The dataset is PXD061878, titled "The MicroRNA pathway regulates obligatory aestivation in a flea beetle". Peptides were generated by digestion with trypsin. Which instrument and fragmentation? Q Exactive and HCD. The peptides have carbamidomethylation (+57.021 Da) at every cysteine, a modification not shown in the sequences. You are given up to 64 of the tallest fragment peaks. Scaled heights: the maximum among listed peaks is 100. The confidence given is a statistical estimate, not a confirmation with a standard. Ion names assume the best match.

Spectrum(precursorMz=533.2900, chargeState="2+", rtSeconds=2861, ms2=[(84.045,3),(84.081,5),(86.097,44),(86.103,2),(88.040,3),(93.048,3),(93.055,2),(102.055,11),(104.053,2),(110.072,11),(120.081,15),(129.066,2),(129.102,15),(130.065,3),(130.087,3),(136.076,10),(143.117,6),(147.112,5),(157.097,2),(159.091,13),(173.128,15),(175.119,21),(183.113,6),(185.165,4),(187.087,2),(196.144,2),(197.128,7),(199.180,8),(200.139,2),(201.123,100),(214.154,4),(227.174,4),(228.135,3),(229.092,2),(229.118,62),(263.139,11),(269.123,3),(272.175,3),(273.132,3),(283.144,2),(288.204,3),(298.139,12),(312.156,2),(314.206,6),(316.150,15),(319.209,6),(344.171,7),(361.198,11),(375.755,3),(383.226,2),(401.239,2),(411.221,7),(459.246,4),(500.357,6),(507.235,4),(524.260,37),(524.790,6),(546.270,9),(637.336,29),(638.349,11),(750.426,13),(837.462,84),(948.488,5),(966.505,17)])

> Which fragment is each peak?
175.119 y1 +R; 361.198 y2 +W; 524.260 y3 +Y; 750.426 y5 +LI; 837.462 y6 +S; 966.505 y7 +E; 229.118 b2 +VE; 316.150 b3 +S; 344.171 y2-NH3; 507.235 y3-NH3; 948.488 y7-H2O; 298.139 b3-H2O; 411.221 b4-H2O; 201.123 a2; 199.180 int. LI-CO; 227.174 int. LI; 314.206 int. SLI; 84.045 immonium E-H2O; 86.097 immonium L/I; 102.055 immonium E; 136.076 immonium Y; 159.091 immonium W

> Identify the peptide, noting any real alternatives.
1. VESLIYWR - high

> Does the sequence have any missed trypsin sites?
There are none.

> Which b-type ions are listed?
b2 and b3.